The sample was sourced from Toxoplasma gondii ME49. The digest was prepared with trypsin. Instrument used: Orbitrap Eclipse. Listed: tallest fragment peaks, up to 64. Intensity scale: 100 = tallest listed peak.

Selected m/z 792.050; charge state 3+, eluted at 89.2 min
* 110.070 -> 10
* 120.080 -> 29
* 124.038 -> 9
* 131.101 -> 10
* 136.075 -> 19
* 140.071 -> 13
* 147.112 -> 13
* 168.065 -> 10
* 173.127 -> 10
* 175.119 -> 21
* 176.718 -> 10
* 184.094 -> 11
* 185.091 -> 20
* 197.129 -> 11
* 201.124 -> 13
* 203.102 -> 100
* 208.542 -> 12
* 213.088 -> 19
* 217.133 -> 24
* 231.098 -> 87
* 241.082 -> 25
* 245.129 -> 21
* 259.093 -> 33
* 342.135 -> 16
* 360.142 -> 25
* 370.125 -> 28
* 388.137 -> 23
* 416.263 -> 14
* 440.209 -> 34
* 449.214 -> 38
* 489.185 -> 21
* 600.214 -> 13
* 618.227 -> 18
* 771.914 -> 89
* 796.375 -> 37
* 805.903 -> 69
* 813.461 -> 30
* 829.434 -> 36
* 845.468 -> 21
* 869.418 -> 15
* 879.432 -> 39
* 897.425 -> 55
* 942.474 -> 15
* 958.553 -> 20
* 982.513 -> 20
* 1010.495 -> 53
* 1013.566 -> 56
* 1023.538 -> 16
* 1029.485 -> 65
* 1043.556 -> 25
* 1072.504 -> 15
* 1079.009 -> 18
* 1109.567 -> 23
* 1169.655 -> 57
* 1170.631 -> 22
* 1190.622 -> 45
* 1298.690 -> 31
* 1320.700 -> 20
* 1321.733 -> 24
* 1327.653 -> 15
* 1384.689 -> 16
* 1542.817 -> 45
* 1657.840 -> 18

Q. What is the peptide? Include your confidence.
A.
  TEEEEVDPFEGVSEHSLSLLK, high, 99%

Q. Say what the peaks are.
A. 110.070 imm. H; 120.080 imm. F; 147.112 y1; 203.102 a2; 213.088 b2-H2O; 231.098 b2; 342.135 b3-H2O; 360.142 b3; 370.125 EEE-H2O internal; 388.137 EEE internal; 489.185 b4; 600.214 b5-H2O; 618.227 b5; 771.914 y14^2; 829.434 y15^2; 1013.566 y9; 1169.655 y11; 1298.690 y12; 1542.817 y14; 1657.840 y15

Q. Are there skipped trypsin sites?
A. It has none.

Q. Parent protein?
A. Utp14 (TGME49_205500, S8GN30), residues 213 to 233.